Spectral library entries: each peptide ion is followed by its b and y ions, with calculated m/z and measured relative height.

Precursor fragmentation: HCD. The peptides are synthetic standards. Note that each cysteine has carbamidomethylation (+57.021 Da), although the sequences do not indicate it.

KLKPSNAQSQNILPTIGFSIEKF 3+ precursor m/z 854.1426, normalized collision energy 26
166.086 -> 103 y(1)
242.186 -> 80 b(2)
294.181 -> 103 y(2)
370.281 -> 98 b(3)
423.224 -> 39 y(3)
477.772 -> 18 b(9)++
536.308 -> 35 y(4)
541.801 -> 79 b(10)++
569.811 -> 338 y(10)++
598.823 -> 396 b(11)++
623.340 -> 56 y(5)
626.353 -> 90 y(11)++
655.365 -> 688 b(12)++
711.907 -> 926 b(13)++
739.446 -> 25 b(7)
760.433 -> 23 b(14)++
770.408 -> 49 y(6)
810.957 -> 36 b(15)++
827.430 -> 173 y(7)
847.462 -> 19 y(15)++
867.499 -> 108 b(16)++
867.505 -> 108 b(8)
896.010 -> 45 b(17)++
940.514 -> 81 y(8)
954.537 -> 23 b(9)
969.544 -> 29 b(18)++
1013.060 -> 32 b(19)++
1041.562 -> 58 y(9)
1082.595 -> 33 b(10)
1096.073 -> 62 y(20)++
1134.123 -> 53 b(21)++
1138.614 -> 999 y(10)
1160.121 -> 25 y(21)++
1196.638 -> 32 b(11)
1251.698 -> 181 y(11)
1309.722 -> 35 b(12)
1364.782 -> 25 y(12)
1422.806 -> 72 b(13)

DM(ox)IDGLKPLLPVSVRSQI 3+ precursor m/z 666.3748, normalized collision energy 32
132.102 -> 37 y(1)
263.070 -> 589 b(2)
376.154 -> 81 b(3)
443.261 -> 606 y(8)++
491.181 -> 43 b(4)
499.803 -> 23 y(9)++
500.263 -> 17 b(9)++
503.294 -> 36 y(4)
548.202 -> 71 b(5)
556.805 -> 10 b(10)++
602.362 -> 68 y(5)
604.872 -> 18 y(11)++
605.331 -> 15 b(11)++
661.286 -> 122 b(6)
668.919 -> 46 y(12)++
689.394 -> 690 y(6)
753.972 -> 32 y(14)++
788.462 -> 280 y(7)
811.485 -> 75 y(15)++
868.027 -> 82 y(16)++
885.515 -> 999 y(8)
998.599 -> 49 y(9)
999.518 -> 78 b(9)
1111.683 -> 15 y(10)
1112.602 -> 67 b(10)
1208.736 -> 160 y(11)

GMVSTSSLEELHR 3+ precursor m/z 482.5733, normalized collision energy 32
175.119 -> 732 y(1)
189.069 -> 533 b(2)
312.178 -> 379 y(2)
425.262 -> 317 y(3)
485.751 -> 358 y(8)++
536.275 -> 366 y(9)++
554.305 -> 466 y(4)
579.791 -> 285 y(10)++
629.325 -> 213 y(11)++
683.347 -> 907 y(5)
796.431 -> 535 y(6)
883.463 -> 643 y(7)
970.495 -> 999 y(8)

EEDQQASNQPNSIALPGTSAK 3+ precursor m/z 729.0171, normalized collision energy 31
147.113 -> 55 y(1)
259.092 -> 99 b(2)
280.656 -> 45 y(6)++
305.182 -> 49 y(3)
463.251 -> 41 y(5)
502.178 -> 72 b(4)
560.304 -> 999 y(6)
578.322 -> 136 y(12)++
630.237 -> 90 b(5)
673.388 -> 240 y(7)
701.274 -> 106 b(6)
744.425 -> 386 y(8)
788.306 -> 34 b(7)
857.509 -> 41 y(9)
944.541 -> 65 y(10)
1058.584 -> 59 y(11)
1155.637 -> 228 y(12)

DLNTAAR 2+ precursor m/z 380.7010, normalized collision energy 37
175.119 -> 999 y(1)
246.156 -> 294 y(2)
317.193 -> 302 y(3)
418.241 -> 402 y(4)
532.284 -> 919 y(5)